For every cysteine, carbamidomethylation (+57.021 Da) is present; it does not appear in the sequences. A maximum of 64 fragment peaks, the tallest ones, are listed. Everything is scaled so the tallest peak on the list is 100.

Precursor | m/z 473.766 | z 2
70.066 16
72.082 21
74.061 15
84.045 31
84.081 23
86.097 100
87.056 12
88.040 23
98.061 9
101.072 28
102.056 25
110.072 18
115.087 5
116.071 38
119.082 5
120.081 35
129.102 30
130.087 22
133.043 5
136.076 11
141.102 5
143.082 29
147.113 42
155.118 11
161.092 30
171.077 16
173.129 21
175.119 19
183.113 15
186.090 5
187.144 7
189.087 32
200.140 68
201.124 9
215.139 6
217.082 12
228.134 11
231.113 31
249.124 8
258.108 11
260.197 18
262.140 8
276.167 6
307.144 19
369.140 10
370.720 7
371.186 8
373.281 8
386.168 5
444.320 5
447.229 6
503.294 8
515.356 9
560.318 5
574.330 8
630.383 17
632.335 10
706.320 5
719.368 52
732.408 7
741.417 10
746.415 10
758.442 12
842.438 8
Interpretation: STQDAALLK - 0.99
Mods: none; Calculated monoisotopic mass: 945.5131 Da; Cleavages seen: 7 of 8; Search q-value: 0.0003; Observed mass: 945.517 Da; Residues the ladder does not order: S1-T2
Assigned peaks: 74.061 (imm T), 84.045 (imm Q-NH3), 84.081 (imm K-NH3), 86.097 (imm L/I), 88.040 (imm D), 101.072 (imm Q), 129.102 (y1-H2O), 130.087 (y1-NH3), 147.113 (y1), 161.092 (a2), 171.077 (b2-H2O), 189.087 (b2), 258.108 (int DAA), 260.197 (y2), 370.720 (y7-H2O^2), 373.281 (y3), 386.168 (int QDAA), 444.320 (y4), 515.356 (y5), 630.383 (y6), 741.417 (y7-NH3), 758.442 (y7)

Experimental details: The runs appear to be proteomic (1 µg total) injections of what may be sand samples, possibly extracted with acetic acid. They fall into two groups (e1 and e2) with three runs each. Digestion was done with trypsin. Fragmentation used: HCD.